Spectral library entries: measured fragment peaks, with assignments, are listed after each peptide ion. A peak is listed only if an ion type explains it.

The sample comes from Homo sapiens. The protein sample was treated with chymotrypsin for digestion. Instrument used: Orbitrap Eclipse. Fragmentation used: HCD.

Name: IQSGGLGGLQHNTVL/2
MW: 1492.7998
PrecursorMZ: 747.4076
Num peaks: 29
214.1546 8 a2
216.0978 14 QS internal
225.1233 34 b2-NH3
231.1704 7 y2
242.1498 86 b2
252.1096 9 HN internal
315.1662 13 NTV internal
329.1828 19 b3
353.1587 8 HNT internal
425.2160 7 b5-H2O
426.2000 10 b5-NH3
443.2248 8 b5
452.2263 8 HNTV internal
493.2545 10 LQHN internal
583.3212 32 y5
623.3211 7 b13-H2O^2
670.3540 7 b8
681.8608 7 b14^2
693.3690 9 y6-H2O
881.4827 10 y8
920.4953 8 y9-H2O
938.5057 34 y9
1051.5864 10 y10
1108.6187 11 y11
1165.6326 21 y12
1234.6566 15 y13-H2O
1235.6433 23 y13-NH3
1252.6633 100 y13
1363.6962 8 y14-NH3
Confidence: near certain

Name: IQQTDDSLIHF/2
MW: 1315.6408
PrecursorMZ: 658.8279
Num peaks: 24
120.0804 19 immonium F
166.0859 13 y1
173.1281 8 SL-CO internal
199.1800 14 LI-CO internal
201.1233 11 SL internal
214.1547 14 a2
225.1232 36 b2-NH3
227.1753 16 LI internal
242.1495 72 b2
251.1511 14 IH internal
257.1225 10 QQ internal
285.1339 10 y2-H2O
303.1448 100 y2
416.2294 22 y3
593.2808 18 y10-H2O^2
616.3447 18 y5
731.3739 18 y6
846.3991 19 y7
883.4182 13 b8-H2O
947.4461 48 y8
1057.4979 23 y9-H2O
1058.4828 54 y9-NH3
1075.5098 40 y9
1186.5427 20 y10-NH3
Confidence: near certain

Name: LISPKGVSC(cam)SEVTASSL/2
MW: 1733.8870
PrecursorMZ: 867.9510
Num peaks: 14
199.1798 100 a2
201.1229 45 y2-H2O
219.1332 51 y2
227.1748 64 b2
288.1551 16 y3-H2O
306.1651 27 y3
314.2066 34 b3
347.1383 53 VSC(cam) internal
469.2773 24 PKGVS internal
570.7897 17 b11-H2O^2
695.4500 22 b7
1029.5312 21 b10
1158.5804 69 b11
1257.6499 23 b12
Confidence: near certain